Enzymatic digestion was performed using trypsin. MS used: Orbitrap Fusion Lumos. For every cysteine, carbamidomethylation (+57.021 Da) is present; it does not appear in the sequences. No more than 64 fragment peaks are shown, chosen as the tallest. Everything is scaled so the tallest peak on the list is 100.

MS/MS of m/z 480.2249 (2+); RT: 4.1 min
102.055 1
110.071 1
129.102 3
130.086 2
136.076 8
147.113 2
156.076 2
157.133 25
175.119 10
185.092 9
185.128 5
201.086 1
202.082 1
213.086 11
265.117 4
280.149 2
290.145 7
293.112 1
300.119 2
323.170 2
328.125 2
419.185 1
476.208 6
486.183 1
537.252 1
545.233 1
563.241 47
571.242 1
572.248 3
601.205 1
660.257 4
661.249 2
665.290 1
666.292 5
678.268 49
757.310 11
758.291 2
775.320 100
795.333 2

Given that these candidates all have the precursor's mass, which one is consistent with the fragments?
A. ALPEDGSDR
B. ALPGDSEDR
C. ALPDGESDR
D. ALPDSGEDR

Answer: D
b and y ion matches: 5 for A, 6 for B, 6 for C and 8 for D.

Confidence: almost certain
Peaks accounted for:
175.119: y(1)+
290.145: y(2)+
419.185: y(3)+
476.208: y(4)+
563.241: y(5)+
678.268: y(6)+
775.320: y(7)+
185.128: b(2)+
545.233: y(5)-H2O+
660.257: y(6)-H2O+
757.310: y(7)-H2O+
758.291: y(7)-NH3+
157.133: a(2)+
185.092: int(PD-CO)
213.086: int(PD)
300.119: int(PDS)
486.183: int(PDSGE)
601.205: int(PDSGED)
102.055: imm. E